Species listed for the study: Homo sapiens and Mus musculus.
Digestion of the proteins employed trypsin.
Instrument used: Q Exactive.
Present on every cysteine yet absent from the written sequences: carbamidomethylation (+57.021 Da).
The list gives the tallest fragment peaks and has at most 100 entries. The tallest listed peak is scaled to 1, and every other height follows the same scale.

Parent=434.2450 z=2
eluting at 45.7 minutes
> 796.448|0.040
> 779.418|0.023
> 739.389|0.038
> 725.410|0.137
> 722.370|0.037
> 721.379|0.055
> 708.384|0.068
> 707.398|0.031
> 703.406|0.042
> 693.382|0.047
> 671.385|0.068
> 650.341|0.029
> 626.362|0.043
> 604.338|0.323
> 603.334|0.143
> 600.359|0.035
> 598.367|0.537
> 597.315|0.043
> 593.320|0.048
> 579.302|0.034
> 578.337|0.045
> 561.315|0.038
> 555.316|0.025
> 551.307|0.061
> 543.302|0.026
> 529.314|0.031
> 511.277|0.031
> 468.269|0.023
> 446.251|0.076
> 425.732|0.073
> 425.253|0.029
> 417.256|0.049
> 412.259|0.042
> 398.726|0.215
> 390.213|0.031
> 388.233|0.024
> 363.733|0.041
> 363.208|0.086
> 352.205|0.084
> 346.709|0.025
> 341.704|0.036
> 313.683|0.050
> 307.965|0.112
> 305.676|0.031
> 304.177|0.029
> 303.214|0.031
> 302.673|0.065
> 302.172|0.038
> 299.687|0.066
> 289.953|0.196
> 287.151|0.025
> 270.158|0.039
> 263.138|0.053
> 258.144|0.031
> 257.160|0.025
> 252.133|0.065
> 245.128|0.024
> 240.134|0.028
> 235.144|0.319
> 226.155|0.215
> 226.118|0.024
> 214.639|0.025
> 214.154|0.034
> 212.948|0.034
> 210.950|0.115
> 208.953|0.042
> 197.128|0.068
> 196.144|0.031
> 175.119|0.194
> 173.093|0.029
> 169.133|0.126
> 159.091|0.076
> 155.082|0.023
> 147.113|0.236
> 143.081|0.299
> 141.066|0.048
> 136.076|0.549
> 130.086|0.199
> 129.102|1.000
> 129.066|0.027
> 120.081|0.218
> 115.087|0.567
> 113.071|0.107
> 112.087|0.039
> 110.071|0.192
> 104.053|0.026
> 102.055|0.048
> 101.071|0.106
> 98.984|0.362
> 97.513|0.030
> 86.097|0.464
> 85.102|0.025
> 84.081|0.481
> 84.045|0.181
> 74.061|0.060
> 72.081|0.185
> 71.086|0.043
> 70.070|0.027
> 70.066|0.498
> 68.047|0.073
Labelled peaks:
147.113  y(1) +K
578.337  y(4) +RFQ
725.410  y(5) +F
363.208  y(5)++
796.448  y(6) +A
398.726  y(6)++
143.081  b(2) +AA
446.251  b(4) +FR
593.320  b(5) +F
721.379  b(6) +Q
129.102  y(1)-H2O
130.086  y(1)-NH3
257.160  y(2)-H2O
258.144  y(2)-NH3
561.315  y(4)-NH3
708.384  y(5)-NH3
779.418  y(6)-NH3
390.213  y(6)-NH3++
115.087  a(2)
693.382  a(6)
425.732  precursor-NH3++
579.302  internal FRFQ
84.045  imm Q-NH3
84.081  imm K-NH3
101.071  imm Q
112.087  imm R-NH3
120.081  imm F
Proposed sequence: AAFRFQK
Conf.: very strong, 99%
Elemental formula: C41H62N12O9 | Monoisotopic mass: 866.4763 Da | Precursor error: -0.9 ppm | Matched intensity: 39% | Backbone bonds with an ion: 6 of 6 | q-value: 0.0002